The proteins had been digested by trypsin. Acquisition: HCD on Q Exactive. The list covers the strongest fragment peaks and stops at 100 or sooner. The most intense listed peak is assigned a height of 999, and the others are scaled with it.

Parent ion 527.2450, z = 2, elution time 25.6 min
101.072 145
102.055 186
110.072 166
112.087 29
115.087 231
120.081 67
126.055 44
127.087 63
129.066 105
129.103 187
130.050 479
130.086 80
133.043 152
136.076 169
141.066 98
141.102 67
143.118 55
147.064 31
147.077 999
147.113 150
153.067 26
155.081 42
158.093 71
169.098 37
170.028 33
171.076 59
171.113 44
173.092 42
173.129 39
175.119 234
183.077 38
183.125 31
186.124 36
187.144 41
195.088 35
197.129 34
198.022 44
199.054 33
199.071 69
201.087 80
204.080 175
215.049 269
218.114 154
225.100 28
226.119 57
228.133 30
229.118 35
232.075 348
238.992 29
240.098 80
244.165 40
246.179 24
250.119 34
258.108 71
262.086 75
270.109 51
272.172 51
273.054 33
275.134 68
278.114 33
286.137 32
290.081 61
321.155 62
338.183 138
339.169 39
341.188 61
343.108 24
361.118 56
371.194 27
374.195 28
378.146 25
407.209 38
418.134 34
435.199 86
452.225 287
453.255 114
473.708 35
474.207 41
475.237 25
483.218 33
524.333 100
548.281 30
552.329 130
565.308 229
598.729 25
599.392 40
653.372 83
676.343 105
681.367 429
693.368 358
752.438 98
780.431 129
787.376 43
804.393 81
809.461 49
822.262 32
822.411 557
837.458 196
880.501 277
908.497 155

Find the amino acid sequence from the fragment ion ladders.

The neutral mass calculated from the precursor m/z 527.2450 and charge 2+ is 1052.475 Da.

y ions: C-terminus first, starting mass water plus a proton (19.018):
y1 175.119: +156.101 = R
y2 338.183: +163.064 = Y
y3 452.225: +114.042 = N
y4 565.308: +113.083 = L/I
y5 693.368: +128.060 = Q
y6 822.411: +129.043 = E
From the end of the y ladder to the whole peptide (MH+): 231.07 = maybe A + C(+57.02); order not shown

The b series is read from the N-terminus and starts from a proton (1.007):
b2 232.075: +231.068 = maybe A + C(+57.02); order not shown
b3 361.118: +129.043 = E

What the steps support is {231.068}EQLNYR; they leave the rest open. L is written for L/I.

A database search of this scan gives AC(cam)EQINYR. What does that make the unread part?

231.068 = AC(cam) (calculated 231.068)
Its calculated mass is 1052.471 Da, and the precursor gives 1052.475.

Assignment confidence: almost certain, 99%
Ions assigned:
mz,ion
175.119,y1
338.183,y2
452.225,y3
565.308,y4
693.368,y5
822.411,y6
232.075,b2
361.118,b3
158.093,y1-NH3
321.155,y2-NH3
435.199,y3-NH3
548.281,y4-NH3
676.343,y5-NH3
804.393,y6-H2O
343.108,b3-H2O
204.080,a2
371.194,int(EQI)
101.072,imm. Q
102.055,imm. E
112.087,imm. R-NH3
133.043,imm. C(cam)
136.076,imm. Y